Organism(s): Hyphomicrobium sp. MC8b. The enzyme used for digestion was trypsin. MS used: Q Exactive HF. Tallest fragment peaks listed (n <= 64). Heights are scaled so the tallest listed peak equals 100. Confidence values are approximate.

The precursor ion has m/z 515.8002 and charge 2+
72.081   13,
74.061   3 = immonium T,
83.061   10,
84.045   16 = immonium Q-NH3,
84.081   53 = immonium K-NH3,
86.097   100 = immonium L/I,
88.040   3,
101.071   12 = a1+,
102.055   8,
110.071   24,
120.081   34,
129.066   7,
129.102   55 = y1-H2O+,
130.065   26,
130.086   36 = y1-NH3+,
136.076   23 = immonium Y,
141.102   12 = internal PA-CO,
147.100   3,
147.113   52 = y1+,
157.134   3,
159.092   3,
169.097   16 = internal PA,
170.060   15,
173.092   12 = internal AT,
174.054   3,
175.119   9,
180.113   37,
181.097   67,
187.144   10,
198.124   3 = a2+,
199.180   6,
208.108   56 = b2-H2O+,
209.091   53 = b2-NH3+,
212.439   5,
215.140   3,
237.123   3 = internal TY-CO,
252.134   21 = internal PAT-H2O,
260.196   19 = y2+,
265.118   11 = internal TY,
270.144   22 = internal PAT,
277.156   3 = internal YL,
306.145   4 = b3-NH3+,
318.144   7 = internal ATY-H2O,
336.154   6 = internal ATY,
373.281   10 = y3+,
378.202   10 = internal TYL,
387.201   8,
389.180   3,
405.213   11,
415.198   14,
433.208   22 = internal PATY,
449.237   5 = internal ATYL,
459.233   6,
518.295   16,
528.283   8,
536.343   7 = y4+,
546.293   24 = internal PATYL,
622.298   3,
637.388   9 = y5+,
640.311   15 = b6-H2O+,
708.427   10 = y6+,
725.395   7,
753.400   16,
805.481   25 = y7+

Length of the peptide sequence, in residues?
9 residues.

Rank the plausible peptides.
- QPPATYLIK (prob. 0.99)

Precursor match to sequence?
The m/z should be 515.8002 in theory, so the error is 0.0 ppm.

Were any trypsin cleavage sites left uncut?
Missed sites: 0.

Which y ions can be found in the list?
y1, y2, y3, y4, y5, y6 and y7.

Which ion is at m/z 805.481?
The peak at m/z 805.481 comes from y7+, that is, the last 7 residues (PATYLIK), charge 1+.